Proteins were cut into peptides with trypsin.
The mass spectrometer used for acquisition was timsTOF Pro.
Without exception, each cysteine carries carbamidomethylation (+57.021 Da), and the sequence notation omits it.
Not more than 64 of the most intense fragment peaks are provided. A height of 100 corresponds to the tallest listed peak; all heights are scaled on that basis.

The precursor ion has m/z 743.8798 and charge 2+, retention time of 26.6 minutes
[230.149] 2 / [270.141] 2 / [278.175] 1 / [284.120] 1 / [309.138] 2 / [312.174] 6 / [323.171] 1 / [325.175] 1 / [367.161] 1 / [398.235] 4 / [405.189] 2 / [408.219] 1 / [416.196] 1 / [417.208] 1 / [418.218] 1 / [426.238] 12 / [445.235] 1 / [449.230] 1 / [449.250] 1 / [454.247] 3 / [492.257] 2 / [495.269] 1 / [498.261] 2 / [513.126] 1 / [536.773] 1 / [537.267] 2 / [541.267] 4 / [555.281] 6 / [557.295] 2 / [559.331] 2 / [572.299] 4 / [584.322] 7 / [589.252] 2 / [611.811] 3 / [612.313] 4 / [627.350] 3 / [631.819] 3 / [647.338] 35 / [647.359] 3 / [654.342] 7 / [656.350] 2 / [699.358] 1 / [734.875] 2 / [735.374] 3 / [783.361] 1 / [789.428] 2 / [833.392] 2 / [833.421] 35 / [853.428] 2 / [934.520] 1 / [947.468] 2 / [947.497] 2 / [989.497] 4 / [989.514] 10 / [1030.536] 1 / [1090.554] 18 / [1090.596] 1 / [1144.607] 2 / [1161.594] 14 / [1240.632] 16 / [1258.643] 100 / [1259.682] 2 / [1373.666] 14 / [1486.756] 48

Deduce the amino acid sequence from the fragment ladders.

Precursor (2+) at m/z 743.8798: neutral mass 1485.745 Da.

Take water plus a proton (19.018) as the start and read the y series from the C-terminus:
y2 312.174: +293.156 = a gap consistent with H + R
y3 449.230: +137.056 = H
y5 647.338: +198.108 = a gap consistent with P + T
y6 833.421: +186.083 = W
y ion 989.514: +156.093 = a gap consistent with R, or G + V
y ion 1090.554: +101.040 = T
y ion 1161.594: +71.040 = A
y ion 1258.643: +97.049 = P
y ion 1373.666: +115.023 = D
Remainder from the last y ion to MH+: 113.09 = L/I

Starting from a proton (1.007), the b series reads from the N-terminus:
b ion 498.261: +497.254 = an open gap
b ion 555.281: +57.020 = G
b ion 654.342: +99.061 = V

Combined: LDPATGVW<gap 198.108>H<gap 293.156>. These steps give only the mass of each gap. L stands for leucine or isoleucine, which have the same mass.

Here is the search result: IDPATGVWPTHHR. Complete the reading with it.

PT weighs 198.100, for the gap of 198.108.
HR weighs 293.160, for the gap of 293.156.
Whole peptide: calculated 1485.748 Da, measured 1485.745.

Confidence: very high
What each peak is: 312.174 [y2] | 449.230 [y3] | 647.338 [y5] | 833.421 [y6] | 417.208 [y6++] | 989.514 [y8] | 1090.554 [y9] | 1161.594 [y10] | 1258.643 [y11] | 1373.666 [y12] | 498.261 [b5] | 555.281 [b6] | 654.342 [b7] | 536.773 [y9-H2O++] | 572.299 [y10-H2O++] | 1240.632 [y11-H2O] | 537.267 [b6-H2O] | 734.875 [prec-H2O++] | 735.374 [prec-NH3++] | 1486.756 [prec] | 426.238 [int. PATGV] | 612.313 [int. PATGVW]